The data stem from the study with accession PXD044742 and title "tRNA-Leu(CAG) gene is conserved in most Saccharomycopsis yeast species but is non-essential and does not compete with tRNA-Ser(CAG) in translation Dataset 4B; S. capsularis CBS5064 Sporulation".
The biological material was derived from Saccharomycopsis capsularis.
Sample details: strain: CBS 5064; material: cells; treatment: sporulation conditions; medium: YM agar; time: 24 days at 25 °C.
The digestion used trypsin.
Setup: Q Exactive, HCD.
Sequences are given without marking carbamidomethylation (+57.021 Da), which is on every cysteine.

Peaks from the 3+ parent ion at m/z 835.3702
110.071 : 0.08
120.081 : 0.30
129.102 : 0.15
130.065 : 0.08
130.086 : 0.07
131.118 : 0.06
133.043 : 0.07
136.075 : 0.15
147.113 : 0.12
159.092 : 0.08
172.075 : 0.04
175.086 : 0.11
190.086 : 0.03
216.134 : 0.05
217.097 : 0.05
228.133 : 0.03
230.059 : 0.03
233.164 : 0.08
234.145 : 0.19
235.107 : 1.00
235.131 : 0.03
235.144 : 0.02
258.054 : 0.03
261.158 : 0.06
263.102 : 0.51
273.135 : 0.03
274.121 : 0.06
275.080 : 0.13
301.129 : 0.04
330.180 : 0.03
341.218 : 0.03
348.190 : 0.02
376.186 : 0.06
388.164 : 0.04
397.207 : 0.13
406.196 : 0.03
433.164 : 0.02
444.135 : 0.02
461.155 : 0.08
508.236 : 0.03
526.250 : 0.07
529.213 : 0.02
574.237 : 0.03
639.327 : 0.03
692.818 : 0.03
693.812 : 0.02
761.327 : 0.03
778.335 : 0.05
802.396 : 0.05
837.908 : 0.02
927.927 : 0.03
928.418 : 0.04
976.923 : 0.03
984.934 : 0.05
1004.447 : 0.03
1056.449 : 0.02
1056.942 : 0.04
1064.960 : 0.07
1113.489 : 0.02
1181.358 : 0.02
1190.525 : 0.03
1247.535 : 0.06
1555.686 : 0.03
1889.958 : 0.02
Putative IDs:
1. DFICNWLGNHGWSDYLEYSK (prob. 0.99)
Modifications: only the fixed ones | Calculated monoisotopic mass: 2503.0903 Da | Mass error: -0.6 ppm | Share of listed intensity explained: 81% | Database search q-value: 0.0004 | Source protein: Carboxypeptidase (DASC09_019470, A0AAV5QJ30) | Stretches of unproven order: D1-F2, W6-L7, G8-N9, S13-D14
Peak assignments: a2 = 235.11; b2 = 263.10; immonium F = 120.08; y2 = 234.15; y1-H2O = 129.10; immonium Y = 136.08; internal CN = 275.08; y3 = 397.21; y1 = 147.11; immonium H = 110.07; internal FI-CO = 233.16; immonium W = 159.09; y4 = 526.25; y1-NH3 = 130.09; y17 2+ = 1064.96; immonium C(cam) = 133.04; y10 = 1247.54; b3 = 376.19; internal IC = 274.12; internal FI = 261.16; y6 = 802.40; y2-H2O = 216.13; y13 2+ = 778.34; y16 2+ = 984.93; y17-NH3 2+ iso1 = 1056.94; internal ICN = 388.16; internal NW = 301.13; y8 = 1004.45; y11 2+ = 692.82; y13 = 1555.69; y4-H2O = 508.24; y5 = 639.33; internal NW-CO = 273.14; y9 = 1190.53; internal YLE = 406.20; y15 2+ = 927.93; y17-NH3 2+ = 1056.45; a3 = 348.19